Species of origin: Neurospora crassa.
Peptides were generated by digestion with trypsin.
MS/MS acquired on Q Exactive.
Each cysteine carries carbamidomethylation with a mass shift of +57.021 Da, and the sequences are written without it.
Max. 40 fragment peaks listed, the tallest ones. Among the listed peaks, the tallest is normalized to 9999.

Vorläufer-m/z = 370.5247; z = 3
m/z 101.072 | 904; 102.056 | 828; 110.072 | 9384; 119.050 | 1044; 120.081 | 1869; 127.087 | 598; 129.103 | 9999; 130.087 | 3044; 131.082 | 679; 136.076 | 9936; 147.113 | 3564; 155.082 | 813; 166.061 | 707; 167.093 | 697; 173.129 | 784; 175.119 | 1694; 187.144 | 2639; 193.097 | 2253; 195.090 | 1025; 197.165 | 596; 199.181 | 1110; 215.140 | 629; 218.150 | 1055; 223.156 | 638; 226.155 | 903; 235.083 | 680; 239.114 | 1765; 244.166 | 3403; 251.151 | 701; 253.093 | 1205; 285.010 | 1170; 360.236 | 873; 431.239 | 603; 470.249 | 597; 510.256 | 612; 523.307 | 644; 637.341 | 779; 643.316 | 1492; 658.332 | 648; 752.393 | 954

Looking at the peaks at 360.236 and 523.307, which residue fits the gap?
The gap is 163.071, which matches tyrosine (Y), residue mass 163.063.

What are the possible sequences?
TLEENYGRK
Reliability: 99%

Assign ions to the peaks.
102.056  imm(E)
129.103  y1-H2O
130.087  y1-NH3
136.076  imm(Y)
147.113  y1
187.144  a2
215.140  b2
360.236  y3
523.307  y4
637.341  y5

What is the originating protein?
Farnesyl pyrophosphate synthase (fpp, Q92250), residues 277 to 285.